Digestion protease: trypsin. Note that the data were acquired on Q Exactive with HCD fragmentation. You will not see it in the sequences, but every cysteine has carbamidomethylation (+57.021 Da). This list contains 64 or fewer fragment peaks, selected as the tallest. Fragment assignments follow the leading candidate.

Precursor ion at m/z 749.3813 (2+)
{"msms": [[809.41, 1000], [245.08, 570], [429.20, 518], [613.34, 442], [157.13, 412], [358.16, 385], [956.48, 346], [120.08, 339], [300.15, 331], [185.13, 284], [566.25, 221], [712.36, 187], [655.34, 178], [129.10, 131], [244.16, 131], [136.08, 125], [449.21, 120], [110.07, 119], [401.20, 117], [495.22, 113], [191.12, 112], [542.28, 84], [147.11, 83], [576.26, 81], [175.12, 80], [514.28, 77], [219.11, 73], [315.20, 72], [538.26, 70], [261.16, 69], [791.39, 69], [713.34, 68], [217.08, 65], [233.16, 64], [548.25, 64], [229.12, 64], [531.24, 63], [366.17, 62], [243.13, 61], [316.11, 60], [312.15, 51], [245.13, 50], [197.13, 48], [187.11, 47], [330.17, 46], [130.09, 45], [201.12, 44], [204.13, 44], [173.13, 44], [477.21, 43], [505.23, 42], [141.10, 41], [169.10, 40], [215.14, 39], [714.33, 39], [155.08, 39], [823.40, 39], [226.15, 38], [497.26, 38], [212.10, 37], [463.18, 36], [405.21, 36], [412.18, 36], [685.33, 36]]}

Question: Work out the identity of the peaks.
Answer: 809.41 = y9+; 245.08 = internal DE; 429.20 = b4+; 157.13 = a2+; 358.16 = internal IDE; 956.48 = y10+; 120.08 = imm F; 300.15 = b3+; 185.13 = b2+; 712.36 = y8+; 655.34 = y7+; 129.10 = y1-H2O+; 244.16 = y2+; 401.20 = a4+; 495.22 = internal PGPGGE; 542.28 = b5+; 147.11 = y1+; 514.28 = a5+; 315.20 = y3+; 261.16 = internal IF; 217.08 = internal DE-CO; 233.16 = internal IF-CO; 229.12 = internal ID; 366.17 = internal PGPGG; 243.13 = internal EI; 245.13 = internal FP; 130.09 = y1-NH3+; 201.12 = internal ID-CO; 505.23 = internal DEIF; 141.10 = internal AP-CO; 169.10 = internal AP; 215.14 = internal EI-CO; 155.08 = internal PG; 226.15 = y2-H2O+; 212.10 = internal GPG; 405.21 = y9++; 412.18 = internal PGGEA

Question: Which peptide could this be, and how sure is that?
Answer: AIDEIFPGPGGEAPK
Probability: 99%

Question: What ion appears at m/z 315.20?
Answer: The identity of the m/z 315.20 peak is y3+: the last 3 residues (APK), charge 1+.

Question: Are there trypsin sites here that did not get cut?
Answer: No site was missed.

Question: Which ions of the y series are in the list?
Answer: y1, y2, y3, y7, y8, y9 and y10.